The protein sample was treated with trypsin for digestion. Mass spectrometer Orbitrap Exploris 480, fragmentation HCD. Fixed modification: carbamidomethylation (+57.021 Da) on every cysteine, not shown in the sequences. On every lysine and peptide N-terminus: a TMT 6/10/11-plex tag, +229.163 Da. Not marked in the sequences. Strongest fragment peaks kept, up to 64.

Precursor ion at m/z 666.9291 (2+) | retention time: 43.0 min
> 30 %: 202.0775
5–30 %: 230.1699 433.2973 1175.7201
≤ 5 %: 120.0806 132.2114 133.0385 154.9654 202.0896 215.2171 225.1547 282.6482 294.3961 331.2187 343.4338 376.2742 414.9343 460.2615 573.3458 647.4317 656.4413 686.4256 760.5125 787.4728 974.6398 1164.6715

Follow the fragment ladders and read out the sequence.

Given a precursor m/z of 666.9291 and a charge of 2+, the neutral mass equals 1331.844 Da.

Reading the y ions from the C-terminus, with water plus a proton (19.018) as the start:
y1 376.2742: +357.2564 = K(+229.16)
y2 433.2973: +57.0231 = G
y4 647.4317: +214.1344 = a gap consistent with L/I + T
y5 760.5125: +113.0808 = L/I
y7 974.6398: +214.1273 = a gap consistent with L/I + T
From: last y ion; to: whole peptide (MH+); difference: 358.21 = E with the terminal +229.16

From the N-terminus, the b series, with one proton (1.007) as its origin:
b2 460.2615: +459.2542 = a gap consistent with E + T, or M + V, after taking off the terminal +229.16
b3 573.3458: +113.0843 = L/I
b4 686.4256: +113.0798 = L/I
b5 787.4728: +101.0472 = T
Beyond the last b ion, up to the whole peptide (MH+, less water): 527.37 = a gap (residues unknown)

Between the cleavages of b 460.2615 and y 974.6398, by the precursor mass: 101.04 = T
Between the cleavages of b 787.4728 and y 433.2973, by the precursor mass: 113.09 = L/I

Peptide matched to the spectrum: ETLITLGK, computed mass 1331.843 Da. Note that the steps do not separate L from I.

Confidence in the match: 0.99
Identified fragments: 376.2742 [y1] | 433.2973 [y2] | 647.4317 [y4] | 760.5125 [y5] | 974.6398 [y7] | 460.2615 [b2] | 573.3458 [b3] | 686.4256 [b4] | 787.4728 [b5] | 331.2187 [a1] | 230.1699 [tag ion]